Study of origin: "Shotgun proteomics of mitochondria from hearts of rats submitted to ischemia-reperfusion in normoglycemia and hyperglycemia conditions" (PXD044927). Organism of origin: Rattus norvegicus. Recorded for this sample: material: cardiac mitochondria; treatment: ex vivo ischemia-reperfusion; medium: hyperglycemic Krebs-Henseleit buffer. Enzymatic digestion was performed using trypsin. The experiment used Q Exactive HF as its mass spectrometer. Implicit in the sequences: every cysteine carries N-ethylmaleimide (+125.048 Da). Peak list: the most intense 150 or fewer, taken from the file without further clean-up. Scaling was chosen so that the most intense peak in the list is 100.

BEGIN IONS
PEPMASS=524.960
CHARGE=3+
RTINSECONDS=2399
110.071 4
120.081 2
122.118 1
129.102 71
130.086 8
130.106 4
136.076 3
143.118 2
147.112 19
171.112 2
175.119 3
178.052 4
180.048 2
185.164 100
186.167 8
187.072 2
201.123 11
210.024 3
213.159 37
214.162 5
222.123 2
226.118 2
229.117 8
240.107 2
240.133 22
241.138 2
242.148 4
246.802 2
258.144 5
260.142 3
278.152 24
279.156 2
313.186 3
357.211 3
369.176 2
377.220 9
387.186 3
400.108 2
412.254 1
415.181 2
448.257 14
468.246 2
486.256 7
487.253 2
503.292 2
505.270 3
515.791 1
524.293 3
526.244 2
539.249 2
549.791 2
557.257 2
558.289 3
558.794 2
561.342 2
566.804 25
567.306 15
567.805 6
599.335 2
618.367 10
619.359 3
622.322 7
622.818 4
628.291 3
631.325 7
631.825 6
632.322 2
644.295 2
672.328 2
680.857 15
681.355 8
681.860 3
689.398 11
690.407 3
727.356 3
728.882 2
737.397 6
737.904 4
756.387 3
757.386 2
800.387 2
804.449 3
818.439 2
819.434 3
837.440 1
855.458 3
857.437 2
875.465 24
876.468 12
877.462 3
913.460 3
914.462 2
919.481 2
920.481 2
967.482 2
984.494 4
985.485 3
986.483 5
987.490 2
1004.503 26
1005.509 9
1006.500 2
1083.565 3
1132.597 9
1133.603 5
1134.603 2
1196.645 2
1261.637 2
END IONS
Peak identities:
ion	m/z
y1	147.112
y2	278.152
y3	377.220
y4	448.257
y5	561.342
y6	618.367
y7	689.398
y8	818.439
y9	875.465
y10	1004.503
y11	1132.597
y11²⁺	566.804
y12	1261.637
y12²⁺	631.325
y13²⁺	680.857
y14²⁺	737.397
b2	213.159
b12	1196.645
y1-H2O	129.102
y1-NH3	130.086
y2-H2O	260.142
y10-H2O	986.483
y11-NH3²⁺	558.289
y12-H2O²⁺	622.322
y14-NH3²⁺	728.882
a2	185.164
internal-GI-CO	143.118
internal-GI	171.112
internal-EG	187.072
internal-VE-CO	201.123
internal-VE	229.117
internal-EK-H2O	240.133
internal-AGI	242.148
internal-EK	258.144
internal-AGIA	313.186
internal-VEK	357.211
internal-EKE-H2O	369.176
internal-EKE	387.186
internal-VEKE	486.256
y1-H2O+i	130.106
a2+i	186.167
b2+i	214.162
internal-EK-H2O+i	241.138
y2+i	279.156
y11-NH3²⁺+i	558.794
y11²⁺+i	567.306
y11²⁺+2i	567.805
y12²⁺+i	631.825
y12²⁺+2i	632.322
y13²⁺+i	681.355
y13²⁺+2i	681.860
y7+i	690.407
y14²⁺+i	737.904
y9+i	876.468
y10-H2O+i	987.490
y10+i	1005.509
y11+i	1133.603
y11+2i	1134.603
Sequences that fit:
1. VLVEKEGEAGIAVMK: almost certain, 99%
PTMs: none | Molecular formula: C69H121N17O22S | Backbone bonds with an ion: 14 of 14 | Stretches of unproven order: none